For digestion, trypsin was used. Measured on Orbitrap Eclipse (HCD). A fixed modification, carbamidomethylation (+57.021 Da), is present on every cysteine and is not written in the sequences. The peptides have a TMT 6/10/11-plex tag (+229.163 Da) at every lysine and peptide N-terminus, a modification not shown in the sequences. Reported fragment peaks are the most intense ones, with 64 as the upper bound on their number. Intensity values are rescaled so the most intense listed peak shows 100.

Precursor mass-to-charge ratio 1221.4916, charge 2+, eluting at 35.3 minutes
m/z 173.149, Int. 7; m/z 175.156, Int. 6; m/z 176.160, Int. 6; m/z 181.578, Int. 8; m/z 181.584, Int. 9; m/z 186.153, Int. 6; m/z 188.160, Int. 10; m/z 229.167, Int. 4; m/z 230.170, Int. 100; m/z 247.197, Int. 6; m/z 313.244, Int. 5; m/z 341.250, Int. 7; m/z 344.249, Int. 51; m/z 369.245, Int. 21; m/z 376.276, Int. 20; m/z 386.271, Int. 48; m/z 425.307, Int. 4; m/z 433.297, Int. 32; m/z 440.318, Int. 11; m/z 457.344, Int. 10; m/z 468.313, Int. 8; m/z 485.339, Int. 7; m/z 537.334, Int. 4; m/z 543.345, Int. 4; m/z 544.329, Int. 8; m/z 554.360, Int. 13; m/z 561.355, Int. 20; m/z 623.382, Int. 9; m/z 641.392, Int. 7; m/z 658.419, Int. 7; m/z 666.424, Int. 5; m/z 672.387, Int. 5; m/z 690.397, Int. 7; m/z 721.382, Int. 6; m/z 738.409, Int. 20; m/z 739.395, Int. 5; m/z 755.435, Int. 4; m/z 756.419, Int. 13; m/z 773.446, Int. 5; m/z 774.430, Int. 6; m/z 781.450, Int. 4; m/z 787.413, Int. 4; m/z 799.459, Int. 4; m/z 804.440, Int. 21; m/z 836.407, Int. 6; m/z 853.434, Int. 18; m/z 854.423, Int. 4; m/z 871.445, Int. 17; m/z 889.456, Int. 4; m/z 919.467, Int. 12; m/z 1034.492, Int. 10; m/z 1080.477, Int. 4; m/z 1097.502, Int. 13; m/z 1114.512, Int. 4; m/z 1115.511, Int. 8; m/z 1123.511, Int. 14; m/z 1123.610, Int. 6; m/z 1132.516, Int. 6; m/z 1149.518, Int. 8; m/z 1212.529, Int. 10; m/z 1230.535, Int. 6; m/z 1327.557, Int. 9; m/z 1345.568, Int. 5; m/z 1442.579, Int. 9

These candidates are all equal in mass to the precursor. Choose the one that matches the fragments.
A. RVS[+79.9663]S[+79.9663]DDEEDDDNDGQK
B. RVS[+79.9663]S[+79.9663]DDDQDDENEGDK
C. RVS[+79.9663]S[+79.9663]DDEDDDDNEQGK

The answer is C. Count of matched b and y ions: 4 for A, 3 for B and 10 for C.

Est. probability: 0.99
Ion assignments: cleaved tag (230.17), y1 (376.28), b1 (386.27), y2 (433.30), a2 (457.34), b2-NH3 (468.31), b2 (485.34), y3-H2O (543.35), y3-NH3 (544.33), b3-H3PO4 (554.36), y3 (561.36), y4-H2O (672.39), y4 (690.40), y5-NH3 (787.41), y5 (804.44), y6 (919.47), y7 (1034.49), y8 (1149.52)